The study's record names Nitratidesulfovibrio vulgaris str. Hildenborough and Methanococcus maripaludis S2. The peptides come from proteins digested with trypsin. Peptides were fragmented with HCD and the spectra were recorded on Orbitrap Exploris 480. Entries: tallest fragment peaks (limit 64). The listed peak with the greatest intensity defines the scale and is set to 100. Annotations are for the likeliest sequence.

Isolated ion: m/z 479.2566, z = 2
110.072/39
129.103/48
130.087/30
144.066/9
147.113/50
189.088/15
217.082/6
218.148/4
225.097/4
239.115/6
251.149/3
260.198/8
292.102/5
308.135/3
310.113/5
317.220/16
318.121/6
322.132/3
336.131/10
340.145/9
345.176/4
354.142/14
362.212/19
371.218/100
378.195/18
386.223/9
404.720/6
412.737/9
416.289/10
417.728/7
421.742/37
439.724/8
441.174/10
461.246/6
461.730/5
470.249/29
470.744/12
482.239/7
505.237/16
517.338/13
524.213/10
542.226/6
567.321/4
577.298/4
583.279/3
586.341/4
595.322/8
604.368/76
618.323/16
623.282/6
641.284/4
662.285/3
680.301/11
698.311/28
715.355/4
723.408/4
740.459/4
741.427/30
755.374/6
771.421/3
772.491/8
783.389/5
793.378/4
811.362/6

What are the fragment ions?
y1 +K at 147.113, y2 +L at 260.198, y3 +G at 317.220, y4 +V at 416.289, y5 +T at 517.338, y6 +S at 604.368, y7 +H at 741.427, y7++ at 371.218, y8++ +T at 421.742, b2 +DT at 217.082, b3 +H at 354.142, b4 +S at 441.174, b5 +T at 542.226, b7 +VG at 698.311, y1-H2O at 129.103, y1-NH3 at 130.087, y7-H2O++ at 362.212, y8-H2O++ at 412.737, b3-H2O at 336.131, b5-H2O at 524.213, b6-H2O at 623.282, b7-H2O at 680.301, a2 at 189.088, parent-H2O++ at 470.249, parent-NH3++ at 470.744, internal-HS at 225.097, internal-TH at 239.115, internal-STVG at 345.176, imm H at 110.072

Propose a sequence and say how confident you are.
DTHSTVGLK - 99%

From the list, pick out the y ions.
y1, y2, y3, y4, y5, y6, y7 and y8.

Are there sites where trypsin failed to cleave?
No, none.

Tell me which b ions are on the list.
b2, b3, b4, b5 and b7.

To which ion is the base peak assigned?
That peak, m/z 371.218, is y7++: the last 7 residues (HSTVGLK), charge 2+.